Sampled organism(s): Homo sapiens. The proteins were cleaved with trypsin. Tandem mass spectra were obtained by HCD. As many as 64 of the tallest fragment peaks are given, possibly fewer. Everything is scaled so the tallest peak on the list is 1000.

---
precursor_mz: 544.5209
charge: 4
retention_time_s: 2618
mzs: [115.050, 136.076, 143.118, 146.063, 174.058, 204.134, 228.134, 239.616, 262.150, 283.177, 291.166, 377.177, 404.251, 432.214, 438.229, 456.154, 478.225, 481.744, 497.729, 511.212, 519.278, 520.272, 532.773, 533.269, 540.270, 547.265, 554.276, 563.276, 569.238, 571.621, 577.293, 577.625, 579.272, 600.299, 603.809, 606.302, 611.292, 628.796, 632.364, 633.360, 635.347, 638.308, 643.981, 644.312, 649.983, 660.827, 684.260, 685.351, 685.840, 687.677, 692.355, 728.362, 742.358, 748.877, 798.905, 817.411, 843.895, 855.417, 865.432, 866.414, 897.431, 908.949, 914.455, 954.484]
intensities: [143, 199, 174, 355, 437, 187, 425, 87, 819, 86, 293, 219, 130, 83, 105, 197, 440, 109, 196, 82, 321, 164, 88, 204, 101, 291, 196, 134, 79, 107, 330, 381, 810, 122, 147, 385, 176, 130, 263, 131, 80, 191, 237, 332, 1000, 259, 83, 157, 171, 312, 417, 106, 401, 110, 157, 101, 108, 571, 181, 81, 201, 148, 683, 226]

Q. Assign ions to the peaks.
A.
mz,ion
115.050,b2
136.076,immonium Y
228.134,b3
239.616,y4(2+)
262.150,y2
377.177,y3
478.225,y4
532.773,y9-H2O(2+)
547.265,b10(2+)
577.293,y14(3+)
577.625,y14(3+) M+1
579.272,y5
600.299,b16(3+)
606.302,y15(3+)
611.292,b11(2+)
649.983,y16(3+)
660.827,b12(2+)
687.677,y17(3+)
692.355,y6
742.358,b13(2+)
798.905,b14(2+)
855.417,y7
865.432,y14(2+)
908.949,y15(2+)
954.484,y8

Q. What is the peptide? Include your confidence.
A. {"GGLMSPHLYHQVYLTTDSR": 0.99}

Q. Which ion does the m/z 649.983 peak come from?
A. The ion y16(3+) gives the peak at m/z 649.983; it corresponds to the last 16 residues (MSPHLYHQVYLTTDSR), charge 3+.